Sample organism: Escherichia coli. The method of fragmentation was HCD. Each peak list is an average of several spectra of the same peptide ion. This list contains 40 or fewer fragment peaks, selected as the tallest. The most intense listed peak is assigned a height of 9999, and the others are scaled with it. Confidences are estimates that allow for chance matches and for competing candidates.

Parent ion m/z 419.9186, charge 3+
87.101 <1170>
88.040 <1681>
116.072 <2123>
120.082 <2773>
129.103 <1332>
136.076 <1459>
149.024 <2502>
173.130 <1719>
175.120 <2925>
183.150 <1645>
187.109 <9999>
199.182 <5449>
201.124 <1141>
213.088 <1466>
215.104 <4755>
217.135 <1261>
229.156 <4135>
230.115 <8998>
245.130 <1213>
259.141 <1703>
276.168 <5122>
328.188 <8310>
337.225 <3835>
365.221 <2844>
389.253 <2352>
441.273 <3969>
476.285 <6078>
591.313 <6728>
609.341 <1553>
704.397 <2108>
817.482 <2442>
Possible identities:
1) DVIILLDSITR, very strong
Chemical formula: C56H100N14O18
Intensity explained: 58%
From protein: Transcription termination factor Rho (rho, P0AG30)
Protein's organism: Escherichia coli
Stretches of unproven order: D1-V2
Fragment matches:
| m/z | ion |
|---|---|
| 187.109 | a2 |
| 328.188 | b3 |
| 591.313 | y5 |
| 476.285 | y4 |
| 276.168 | y2 |
| 215.104 | b2 |
| 441.273 | b4 |
| 175.120 | y1 |
| 817.482 | y7 |
| 389.253 | y3 |
| 704.397 | y6 |
| 173.130 | internal SI-CO |
| 259.141 | y2-NH3 |
| 88.040 | a1 |
| 201.124 | internal SI |